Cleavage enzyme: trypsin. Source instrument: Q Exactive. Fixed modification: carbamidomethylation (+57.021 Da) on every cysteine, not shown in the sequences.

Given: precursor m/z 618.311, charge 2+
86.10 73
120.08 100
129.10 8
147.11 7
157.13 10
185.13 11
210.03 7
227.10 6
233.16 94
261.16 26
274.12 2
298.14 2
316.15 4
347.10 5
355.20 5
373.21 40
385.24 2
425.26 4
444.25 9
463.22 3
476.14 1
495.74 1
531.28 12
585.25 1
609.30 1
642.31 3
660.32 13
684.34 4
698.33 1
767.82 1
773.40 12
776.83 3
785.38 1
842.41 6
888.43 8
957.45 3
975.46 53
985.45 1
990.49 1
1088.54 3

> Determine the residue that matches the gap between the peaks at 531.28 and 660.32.
A residue mass of 129.04, that of glutamate (E), matches the observed gap of 129.04.

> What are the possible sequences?
  FLSDLESAPEK (confidence 0.99)

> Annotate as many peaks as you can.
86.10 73 imm L/I
120.08 100 imm F
129.10 8 y1-H2O
147.11 7 y1
157.13 10 n/a
185.13 11 n/a
210.03 7 n/a
227.10 6 int. PE
233.16 94 a2
261.16 26 b2
274.12 2 n/a
298.14 2 int. APE
316.15 4 int. LSD
347.10 5 n/a
355.20 5 y3-H2O
373.21 40 y3
385.24 2 n/a
425.26 4 n/a
444.25 9 y4
463.22 3 b4
476.14 1 n/a
495.74 1 n/a
531.28 12 y5
585.25 1 n/a
609.30 1 precursor-H2O++
642.31 3 y6-H2O
660.32 13 y6
684.34 4 n/a
698.33 1 n/a
767.82 1 n/a
773.40 12 y7
776.83 3 n/a
785.38 1 n/a
842.41 6 n/a
888.43 8 y8
957.45 3 y9-H2O
975.46 53 y9
985.45 1 n/a
990.49 1 n/a
1088.54 3 y10

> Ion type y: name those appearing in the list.
y1, y3, y4, y5, y6, y7, y8, y9 and y10.

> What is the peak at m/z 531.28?
The peak at m/z 531.28 is the ion y5, which here means the last 5 residues (SAPEK), charge 1+.

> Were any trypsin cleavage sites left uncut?
No missed cleavages.

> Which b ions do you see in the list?
b2 and b4.